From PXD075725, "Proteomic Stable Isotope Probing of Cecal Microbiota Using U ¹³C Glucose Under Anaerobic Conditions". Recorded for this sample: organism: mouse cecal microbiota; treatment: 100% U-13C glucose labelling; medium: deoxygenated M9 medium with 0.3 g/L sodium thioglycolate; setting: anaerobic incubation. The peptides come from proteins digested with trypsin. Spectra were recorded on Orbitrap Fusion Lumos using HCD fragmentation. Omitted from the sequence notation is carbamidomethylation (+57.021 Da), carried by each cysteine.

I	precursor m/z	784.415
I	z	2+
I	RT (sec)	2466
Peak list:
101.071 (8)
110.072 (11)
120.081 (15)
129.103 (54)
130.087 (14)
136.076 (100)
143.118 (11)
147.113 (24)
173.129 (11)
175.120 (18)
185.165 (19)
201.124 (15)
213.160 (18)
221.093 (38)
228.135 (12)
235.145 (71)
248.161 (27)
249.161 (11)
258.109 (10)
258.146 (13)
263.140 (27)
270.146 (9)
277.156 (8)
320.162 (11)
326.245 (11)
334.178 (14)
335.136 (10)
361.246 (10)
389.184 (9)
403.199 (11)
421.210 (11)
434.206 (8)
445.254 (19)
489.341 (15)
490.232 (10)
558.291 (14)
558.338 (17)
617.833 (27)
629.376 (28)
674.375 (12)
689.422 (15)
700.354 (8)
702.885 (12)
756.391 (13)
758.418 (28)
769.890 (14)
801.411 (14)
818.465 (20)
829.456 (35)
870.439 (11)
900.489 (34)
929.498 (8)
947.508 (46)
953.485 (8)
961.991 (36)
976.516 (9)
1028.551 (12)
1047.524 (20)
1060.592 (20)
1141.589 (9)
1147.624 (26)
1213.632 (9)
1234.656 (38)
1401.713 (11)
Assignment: YGISSIEEAEKITK - 0.99
Monoisotopic mass: 1566.8141 Da; Share of listed intensity explained: 48%; Bonds covered: 12 of 13; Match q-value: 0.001; Peptide ends: one end was not made by the enzyme
Peaks accounted for: [(129.103, "y1-H2O"), (130.087, "y1-NH3"), (136.076, "immonium Y"), (147.113, "y1"), (173.129, "int IS-CO"), (201.124, "int IS"), (221.093, "b2"), (248.161, "y2"), (258.146, "int EK"), (334.178, "b3"), (361.246, "y3"), (403.199, "b4-H2O"), (421.210, "b4"), (489.341, "y4"), (490.232, "b5-H2O"), (617.833, "y11++"), (674.375, "y12++"), (689.422, "y6"), (702.885, "y13++"), (818.465, "y7"), (929.498, "y8-H2O"), (947.508, "y8"), (1060.592, "y9"), (1147.624, "y10"), (1234.656, "y11")]